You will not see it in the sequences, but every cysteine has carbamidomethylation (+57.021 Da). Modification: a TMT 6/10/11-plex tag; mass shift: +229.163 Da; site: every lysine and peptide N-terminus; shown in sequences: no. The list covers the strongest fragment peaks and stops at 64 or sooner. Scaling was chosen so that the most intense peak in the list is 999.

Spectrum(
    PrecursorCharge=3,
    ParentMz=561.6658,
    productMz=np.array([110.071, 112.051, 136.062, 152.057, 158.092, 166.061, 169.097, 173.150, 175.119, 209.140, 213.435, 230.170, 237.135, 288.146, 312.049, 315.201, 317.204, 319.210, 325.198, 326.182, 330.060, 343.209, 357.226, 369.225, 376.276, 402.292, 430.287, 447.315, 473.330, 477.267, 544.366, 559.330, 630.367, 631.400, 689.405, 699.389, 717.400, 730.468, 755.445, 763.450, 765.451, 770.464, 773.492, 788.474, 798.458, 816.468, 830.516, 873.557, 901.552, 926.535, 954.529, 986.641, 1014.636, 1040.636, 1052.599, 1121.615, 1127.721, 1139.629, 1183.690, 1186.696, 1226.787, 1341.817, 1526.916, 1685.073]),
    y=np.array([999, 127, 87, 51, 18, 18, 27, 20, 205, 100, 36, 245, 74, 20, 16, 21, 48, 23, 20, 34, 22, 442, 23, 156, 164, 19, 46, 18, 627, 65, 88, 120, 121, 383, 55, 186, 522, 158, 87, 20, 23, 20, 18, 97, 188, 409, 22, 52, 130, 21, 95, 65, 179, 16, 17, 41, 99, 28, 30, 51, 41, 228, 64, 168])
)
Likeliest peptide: SIEASVHVSAPK
Probability: 99%
Formula: C69[13C]8H129N17[15N]2O22 | Theoretical neutral mass: 1681.9769 Da | Error: -0.8 ppm | Intensity explained: 64% | Backbone bonds with an ion: 11 of 11 | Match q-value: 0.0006 | Protein: Protein AHNAK2 (AHNAK2, Q8IVF2) | Residues: 3821-3832 | Taxon: Homo sapiens | Observed mass: 1681.976 Da
Fragment assignments: 110.071 (imm. H), 169.097 (int(AP)), 209.140 (int(VH-CO)), 230.170 (cleaved tag), 237.135 (int(VH)), 317.204 (b1+), 357.226 (y5-NH3++), 376.276 (y1+), 402.292 (a2+), 430.287 (b2+), 473.330 (y2+), 477.267 (b7++), 544.366 (y3+), 559.330 (b3+), 630.367 (b4+), 631.400 (y4+), 689.405 (a5+), 699.389 (b5-H2O+), 717.400 (b5+), 730.468 (y5+), 788.474 (a6+), 798.458 (b6-H2O+), 816.468 (b6+), 1052.599 (b8+), 1121.615 (b9-H2O+), 1139.629 (b9+)

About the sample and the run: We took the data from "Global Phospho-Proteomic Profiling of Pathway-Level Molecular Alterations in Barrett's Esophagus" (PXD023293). In terms of species, the sample is from Homo sapiens. The digestion used trypsin. The peptides were measured on Q Exactive HF-X. Note that fragments of known charge are reported as if singly charged.